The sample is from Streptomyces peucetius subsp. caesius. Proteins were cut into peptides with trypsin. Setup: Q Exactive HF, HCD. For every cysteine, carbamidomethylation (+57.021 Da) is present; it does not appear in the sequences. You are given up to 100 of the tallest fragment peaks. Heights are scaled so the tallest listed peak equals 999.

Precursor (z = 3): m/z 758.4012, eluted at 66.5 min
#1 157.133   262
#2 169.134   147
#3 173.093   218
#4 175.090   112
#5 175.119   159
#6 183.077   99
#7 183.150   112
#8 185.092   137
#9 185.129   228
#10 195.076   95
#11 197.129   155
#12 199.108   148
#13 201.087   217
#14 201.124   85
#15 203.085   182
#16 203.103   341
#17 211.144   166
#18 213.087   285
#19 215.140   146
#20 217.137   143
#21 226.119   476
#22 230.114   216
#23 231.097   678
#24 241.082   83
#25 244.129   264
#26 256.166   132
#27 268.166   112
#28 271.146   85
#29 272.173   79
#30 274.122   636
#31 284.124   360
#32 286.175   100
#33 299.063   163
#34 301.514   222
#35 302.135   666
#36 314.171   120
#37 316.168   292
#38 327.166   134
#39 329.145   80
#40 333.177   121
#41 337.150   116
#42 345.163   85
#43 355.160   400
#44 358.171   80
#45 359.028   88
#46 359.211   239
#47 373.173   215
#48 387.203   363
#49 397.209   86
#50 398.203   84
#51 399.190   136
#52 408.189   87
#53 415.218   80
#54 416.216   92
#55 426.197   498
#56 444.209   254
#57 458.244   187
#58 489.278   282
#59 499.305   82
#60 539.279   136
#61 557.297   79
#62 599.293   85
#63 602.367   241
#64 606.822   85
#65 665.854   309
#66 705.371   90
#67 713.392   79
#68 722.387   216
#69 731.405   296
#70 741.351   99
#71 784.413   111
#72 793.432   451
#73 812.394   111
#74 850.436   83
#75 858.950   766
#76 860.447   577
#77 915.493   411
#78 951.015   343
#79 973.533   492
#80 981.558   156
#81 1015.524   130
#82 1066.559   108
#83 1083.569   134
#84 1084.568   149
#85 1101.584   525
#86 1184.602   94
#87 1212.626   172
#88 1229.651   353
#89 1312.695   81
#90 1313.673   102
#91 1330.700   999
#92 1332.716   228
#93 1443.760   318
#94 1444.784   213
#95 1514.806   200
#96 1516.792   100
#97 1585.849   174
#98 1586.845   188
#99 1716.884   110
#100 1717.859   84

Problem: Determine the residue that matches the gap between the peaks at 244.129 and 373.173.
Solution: For a gap of 129.044, the match is glutamate (E), with residue mass 129.043.

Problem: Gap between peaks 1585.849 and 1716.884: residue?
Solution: Taking the difference yields 131.035, in agreement with methionine (M), residue mass 131.040.

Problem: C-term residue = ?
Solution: Lysine, K.

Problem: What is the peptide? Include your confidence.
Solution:
- AATEAIMAAITQQLEELRGEK - confident

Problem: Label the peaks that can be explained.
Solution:
* 333.177 = y3
* 489.278 = y4
* 602.367 = y5
* 731.405 = y6
* 860.447 = y7
* 973.533 = y8
* 1101.584 = y9
* 1229.651 = y10
* 1330.700 = y11
* 665.854 = y11 2+
* 1443.760 = y12
* 722.387 = y12 2+
* 1514.806 = y13
* 1585.849 = y14
* 793.432 = y14 2+
* 1716.884 = y15
* 858.950 = y15 2+
* 915.493 = y16 2+
* 951.015 = y17 2+
* 1015.524 = y18 2+
* 244.129 = b3
* 373.173 = b4
* 444.209 = b5
* 557.297 = b6
* 713.392 = y6-H2O
* 1083.569 = y9-H2O
* 1084.568 = y9-NH3
* 1212.626 = y10-NH3
* 606.822 = y10-NH3 2+
* 1312.695 = y11-H2O
* 1313.673 = y11-NH3
* 784.413 = y14-H2O 2+
* 850.436 = y15-NH3 2+
* 226.119 = b3-H2O
* 355.160 = b4-H2O
* 426.197 = b5-H2O
* 539.279 = b6-H2O
* 741.351 = b8-H2O
* 812.394 = b9-H2O
* 416.216 = a5
* 157.133 = AI-CO internal
* 173.093 = AT internal
* 175.090 = MA-CO internal
* 183.077 = EA-H2O internal
* 185.129 = AI internal
* 197.129 = IT-H2O internal
* 201.087 = EA internal
* 203.085 = MA internal
* 203.103 = TE-CO internal
* 213.087 = TE-H2O internal
* 215.140 = IT internal
* 230.114 = TQ internal
* 231.097 = TE internal
* 256.166 = AAI internal
* 268.166 = AIT-H2O internal
* 274.122 = MAA internal
* 284.124 = ATE-H2O internal
* 286.175 = AIT internal
* 302.135 = ATE internal
* 314.171 = EAI internal
* 316.168 = AIM internal
* 358.171 = TQQ internal
* 387.203 = AIMA internal
* 415.218 = TEAI internal
* 1586.845 = y14 13C

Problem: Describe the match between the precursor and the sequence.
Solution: The calculated m/z equals 758.3984; accordingly, the error equals +3.7 ppm.

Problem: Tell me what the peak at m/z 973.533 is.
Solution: mz=973.533; ion=y8; description=the last 8 residues (LEELRGEK), charge 1+

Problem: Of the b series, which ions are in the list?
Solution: b3, b4, b5 and b6.